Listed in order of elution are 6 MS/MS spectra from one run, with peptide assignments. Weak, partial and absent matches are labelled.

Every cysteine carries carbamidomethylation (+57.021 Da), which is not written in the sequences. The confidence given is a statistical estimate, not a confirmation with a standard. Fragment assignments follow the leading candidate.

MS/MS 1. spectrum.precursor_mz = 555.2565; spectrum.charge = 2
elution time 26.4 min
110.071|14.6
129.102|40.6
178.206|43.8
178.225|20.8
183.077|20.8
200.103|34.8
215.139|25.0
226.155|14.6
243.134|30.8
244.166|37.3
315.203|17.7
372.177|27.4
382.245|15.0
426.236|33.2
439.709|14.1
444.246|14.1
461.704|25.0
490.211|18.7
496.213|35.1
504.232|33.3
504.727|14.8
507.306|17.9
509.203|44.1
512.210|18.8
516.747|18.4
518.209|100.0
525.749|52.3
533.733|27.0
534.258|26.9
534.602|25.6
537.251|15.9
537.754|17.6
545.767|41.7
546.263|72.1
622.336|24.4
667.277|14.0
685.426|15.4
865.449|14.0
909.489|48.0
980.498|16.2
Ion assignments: y2 244.166 | y3 315.203 | y4 444.246 | y6 685.426 | b2 243.134 | y1-H2O 129.102 | y2-H2O 226.155 | y4-H2O 426.236 | a2 215.139
Suggested sequence: IEELKEAPK + an iron(III) ion in place of three protons (+52.911 Da) (site open)
How sure: 90%

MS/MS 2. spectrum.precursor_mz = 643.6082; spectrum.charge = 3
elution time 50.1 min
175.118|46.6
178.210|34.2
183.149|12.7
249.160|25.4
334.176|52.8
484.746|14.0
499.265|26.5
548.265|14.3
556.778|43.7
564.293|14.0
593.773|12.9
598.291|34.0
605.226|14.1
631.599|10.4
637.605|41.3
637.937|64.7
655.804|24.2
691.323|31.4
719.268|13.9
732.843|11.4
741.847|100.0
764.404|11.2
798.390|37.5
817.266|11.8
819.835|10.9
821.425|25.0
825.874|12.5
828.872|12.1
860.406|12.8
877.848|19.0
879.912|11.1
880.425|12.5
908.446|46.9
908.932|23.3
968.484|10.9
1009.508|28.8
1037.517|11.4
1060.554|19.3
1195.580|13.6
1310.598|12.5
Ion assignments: y1 175.118 | y8++ 499.265 | y9++ 556.778 | b6 817.266 | b14++ 877.848 | y9-NH3++ 548.265 | prec-H2O+++ 637.605 | prec-NH3+++ 637.937
Suggested sequence: YKEENDDFASFRVDR + a calcium ion in place of two protons (+37.947 Da) (site open)
How sure: 40%
Also possible: anything else 60%

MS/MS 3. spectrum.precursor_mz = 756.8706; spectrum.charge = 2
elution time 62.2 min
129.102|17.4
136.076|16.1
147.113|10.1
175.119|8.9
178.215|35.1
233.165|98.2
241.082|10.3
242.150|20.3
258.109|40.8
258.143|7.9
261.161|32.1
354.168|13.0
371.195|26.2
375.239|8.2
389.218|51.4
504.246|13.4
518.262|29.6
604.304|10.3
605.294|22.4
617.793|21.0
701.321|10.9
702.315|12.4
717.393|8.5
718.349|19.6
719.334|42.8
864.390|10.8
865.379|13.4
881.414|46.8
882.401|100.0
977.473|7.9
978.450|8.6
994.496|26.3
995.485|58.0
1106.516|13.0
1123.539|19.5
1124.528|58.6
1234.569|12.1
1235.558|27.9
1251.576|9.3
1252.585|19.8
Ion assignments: y1 147.113 | y4 504.246 | y5 605.294 | y6 719.334 | y7 882.401 | y8 995.485 | y10 1252.585 | b2 261.161 | b3 389.218 | b4 518.262 | b9 1124.528 | y1-H2O 129.102 | y2-NH3 258.143 | y6-H2O 701.321 | y6-NH3 702.315 | y7-H2O 864.390 | y7-NH3 865.379 | y8-H2O 977.473 | y8-NH3 978.450 | y10-H2O 1234.569 | y10-NH3 1235.558 | y10-H2O++ 617.793 | b9-H2O 1106.516 | a2 233.165 | int. LQ 242.150 | int. QE 258.109 | int. LQE 371.195 | immonium Y 136.076
Suggested sequence: FLQEIYNTN(deam)NQK
How sure: 55%
Also possible: FLQEIYNTNN(deam)QK 25%; FLQEIYNTNNQ(deam)K 15%

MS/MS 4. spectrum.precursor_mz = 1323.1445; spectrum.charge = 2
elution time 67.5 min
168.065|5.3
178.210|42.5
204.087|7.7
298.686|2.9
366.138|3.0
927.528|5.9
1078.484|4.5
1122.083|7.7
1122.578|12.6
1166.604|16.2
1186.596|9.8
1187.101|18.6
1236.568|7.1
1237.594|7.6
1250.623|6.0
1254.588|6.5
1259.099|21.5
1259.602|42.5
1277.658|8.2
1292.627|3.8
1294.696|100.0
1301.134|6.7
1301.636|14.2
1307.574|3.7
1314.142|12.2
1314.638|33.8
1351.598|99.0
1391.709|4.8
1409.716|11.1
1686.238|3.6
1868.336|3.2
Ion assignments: y9 927.528 | y12 1294.696 | y13 1409.716 | y19++ 1122.083 | y20++ 1186.596 | b10 1236.568 | b11 1351.598 | y12-NH3 1277.658 | y13-H2O 1391.709 | prec-H2O++ 1314.142 | prec-NH3++ 1314.638 | y19++ 13C 1122.578 | y20++ 13C 1187.101
Suggested sequence: TGDEIRYQCIN(deam)GFYPATRGNIAK
How sure: 60%
Also possible: anything else 40%

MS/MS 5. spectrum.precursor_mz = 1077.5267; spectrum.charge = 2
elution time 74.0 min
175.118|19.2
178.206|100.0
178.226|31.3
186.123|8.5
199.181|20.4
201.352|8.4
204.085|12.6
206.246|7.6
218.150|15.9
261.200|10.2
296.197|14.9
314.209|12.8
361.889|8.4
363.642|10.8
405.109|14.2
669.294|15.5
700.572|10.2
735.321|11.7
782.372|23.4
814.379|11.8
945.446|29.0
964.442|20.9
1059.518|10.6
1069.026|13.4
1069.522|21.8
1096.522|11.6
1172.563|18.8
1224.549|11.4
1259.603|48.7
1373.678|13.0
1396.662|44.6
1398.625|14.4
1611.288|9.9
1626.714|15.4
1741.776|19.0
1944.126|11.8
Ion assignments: y1 175.118 | y6 669.294 | y7 782.372 | y8 945.446 | y10 1172.563 | y11 1259.603 | y12 1396.662 | y15 1741.776 | y17++ 964.442 | b3 314.209 | b10 1096.522 | b3-H2O 296.197 | a2 199.181 | prec-NH3++ 1069.026 | prec-NH3++ 13C 1069.522
Suggested sequence: LISVDTEHSNIYLQN(-nh3)GPDR
How sure: 40%
Also possible: LISVDTEHSNIYLQ(-nh3)NGPDR 30%; anything else 30%

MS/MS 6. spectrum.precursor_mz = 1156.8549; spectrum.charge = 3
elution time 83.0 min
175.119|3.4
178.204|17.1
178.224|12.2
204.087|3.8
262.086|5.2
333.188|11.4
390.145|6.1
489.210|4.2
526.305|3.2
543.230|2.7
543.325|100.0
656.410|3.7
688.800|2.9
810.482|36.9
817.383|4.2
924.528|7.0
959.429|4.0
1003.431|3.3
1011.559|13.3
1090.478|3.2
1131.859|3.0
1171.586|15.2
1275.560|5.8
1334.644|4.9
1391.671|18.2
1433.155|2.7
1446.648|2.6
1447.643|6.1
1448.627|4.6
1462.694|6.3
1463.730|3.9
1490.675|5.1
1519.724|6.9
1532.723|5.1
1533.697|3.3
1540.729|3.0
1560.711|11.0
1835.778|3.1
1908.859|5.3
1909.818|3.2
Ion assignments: y1 175.119 | y3 333.188 | y5 543.325 | y6 656.410 | y8 810.482 | y9 924.528 | y10 1011.559 | y11 1171.586 | y12 1334.644 | y13 1391.671 | y14 1462.694 | y15 1519.724 | y16++ 817.383 | y18 1908.859 | y27++ 1433.155 | y28++ 1490.675 | b2 262.086 | b3 390.145 | b4 489.210 | b8 1003.431 | b9 1090.478 | b11 1275.560 | b12++ 688.800 | b13 1447.643 | b14 1560.711 | b16 1835.778 | y5-NH3 526.305 | a14 1532.723
Suggested sequence: TCQVN(deam)GRWSGQTAICDNGAGYCSNPGIPIGTR
How sure: 98%

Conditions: Sampled organism(s): Macaca mulatta. Experimental condition: material: depleted plasma; health: cortical injury of primary motor cortex; time: 14 days after injury (before second infusion). Protease for the digest: trypsin. For these measurements the instrument was Orbitrap Fusion Lumos and fragmentation was done by HCD.